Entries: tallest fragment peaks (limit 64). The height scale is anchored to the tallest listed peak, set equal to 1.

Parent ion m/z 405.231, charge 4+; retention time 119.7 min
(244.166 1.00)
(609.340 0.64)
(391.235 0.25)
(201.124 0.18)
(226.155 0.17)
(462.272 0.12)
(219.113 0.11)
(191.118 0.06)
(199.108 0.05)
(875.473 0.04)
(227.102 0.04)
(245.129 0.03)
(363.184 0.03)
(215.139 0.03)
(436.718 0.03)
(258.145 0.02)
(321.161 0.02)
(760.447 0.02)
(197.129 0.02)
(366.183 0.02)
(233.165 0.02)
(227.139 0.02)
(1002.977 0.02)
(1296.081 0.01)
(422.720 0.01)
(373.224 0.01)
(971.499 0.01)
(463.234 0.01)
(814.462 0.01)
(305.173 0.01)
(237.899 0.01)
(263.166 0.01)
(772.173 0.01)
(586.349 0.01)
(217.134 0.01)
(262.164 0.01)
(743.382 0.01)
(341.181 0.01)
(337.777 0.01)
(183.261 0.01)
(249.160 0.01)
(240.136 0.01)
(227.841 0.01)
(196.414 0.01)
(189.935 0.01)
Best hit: LLPEAERSIFAFPK
Reliability: 0.90
Other candidates: none
Share of listed intensity explained: 85%
Bonds covered: 4 of 13
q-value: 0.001
Organism: Chlorobaculum tepidum
Measured neutral mass: 1616.895 Da
Peptide ends: one end was not made by the enzyme
Interpreted peaks:
191.118,internal FA-CO
199.108,internal PE-CO
201.124,internal SI
217.134,internal FP-CO
219.113,internal FA
226.155,y2-H2O
227.102,internal PE
227.139,y2-NH3
244.166,y2
245.129,internal FP
305.173,y5^2
366.183,internal FAF
373.224,y3-H2O
391.235,y3
462.272,y4
463.234,internal FAFP
609.340,y5

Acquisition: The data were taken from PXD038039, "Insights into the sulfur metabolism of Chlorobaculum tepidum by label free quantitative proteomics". The sample comes from Chlorobaculum tepidum TLS. Experimental condition: material: whole cell lysate; time: 40 hours post incubation. The enzyme used for digestion was trypsin. Ions fragmented via HCD.